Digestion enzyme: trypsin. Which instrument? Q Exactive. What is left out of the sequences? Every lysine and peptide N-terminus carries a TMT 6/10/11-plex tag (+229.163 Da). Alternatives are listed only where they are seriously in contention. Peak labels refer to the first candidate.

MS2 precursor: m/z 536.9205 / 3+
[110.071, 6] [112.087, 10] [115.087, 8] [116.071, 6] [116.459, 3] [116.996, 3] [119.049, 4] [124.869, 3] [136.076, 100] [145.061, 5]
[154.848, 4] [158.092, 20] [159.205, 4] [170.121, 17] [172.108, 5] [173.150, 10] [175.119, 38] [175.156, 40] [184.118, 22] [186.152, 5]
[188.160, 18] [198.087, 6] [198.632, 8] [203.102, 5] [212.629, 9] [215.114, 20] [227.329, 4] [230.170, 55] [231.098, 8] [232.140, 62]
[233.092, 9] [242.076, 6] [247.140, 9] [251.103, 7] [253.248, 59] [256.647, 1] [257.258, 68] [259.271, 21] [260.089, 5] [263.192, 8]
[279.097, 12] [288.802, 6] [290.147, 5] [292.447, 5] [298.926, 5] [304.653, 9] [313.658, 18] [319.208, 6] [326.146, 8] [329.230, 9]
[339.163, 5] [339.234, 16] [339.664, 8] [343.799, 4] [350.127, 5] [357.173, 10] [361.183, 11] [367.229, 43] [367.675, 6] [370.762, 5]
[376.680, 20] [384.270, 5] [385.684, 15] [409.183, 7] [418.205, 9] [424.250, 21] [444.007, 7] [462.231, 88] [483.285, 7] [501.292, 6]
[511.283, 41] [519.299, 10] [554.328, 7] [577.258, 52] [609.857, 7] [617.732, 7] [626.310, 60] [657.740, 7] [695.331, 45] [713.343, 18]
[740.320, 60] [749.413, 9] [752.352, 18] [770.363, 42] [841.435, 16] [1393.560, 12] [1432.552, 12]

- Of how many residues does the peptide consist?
  13 residues.

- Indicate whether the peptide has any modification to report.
  No, none.

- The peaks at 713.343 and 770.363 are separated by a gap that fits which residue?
  The separation is 57.020, consistent with glycine (G) at residue mass 57.021.

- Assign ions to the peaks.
  * 110.071 = imm H
* 112.087 = imm R-NH3
* 136.076 = imm Y
* 145.061 = internal GS
* 158.092 = y1-NH3
* 175.119 = y1
* 184.118 = b1²⁺
* 203.102 = internal TE-CO
* 212.629 = b2²⁺
* 215.114 = y2-NH3
* 230.170 = intact tag
* 231.098 = internal TE
* 232.140 = y2
* 242.076 = internal GSD-H2O
* 247.140 = b3-H2O²⁺
* 251.103 = internal YD-CO
* 260.089 = internal GSD
* 279.097 = internal YD
* 304.653 = b4-H2O²⁺
* 313.658 = b4²⁺
* 339.234 = a1
* 357.173 = b5²⁺
* 361.183 = y3
* 367.229 = b1
* 376.680 = b6-H2O²⁺
* 385.684 = b6²⁺
* 424.250 = b2
* 462.231 = y4
* 483.285 = a3
* 511.283 = b3
* 577.258 = y5
* 626.310 = b4
* 695.331 = b5-H2O
* 713.343 = b5
* 740.320 = y6
* 752.352 = b6-H2O
* 770.363 = b6

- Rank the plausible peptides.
  HGSDSGVYDTEGR - 0.99

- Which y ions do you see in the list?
  y1, y2, y3, y4, y5 and y6.

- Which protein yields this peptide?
  Peroxygenase (KIW84_063752, A0A9D4W9R0, Pisum sativum), residues 135 to 147.

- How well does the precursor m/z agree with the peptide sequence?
  Referenced to the computed m/z of 536.9199, the error is +1.1 ppm.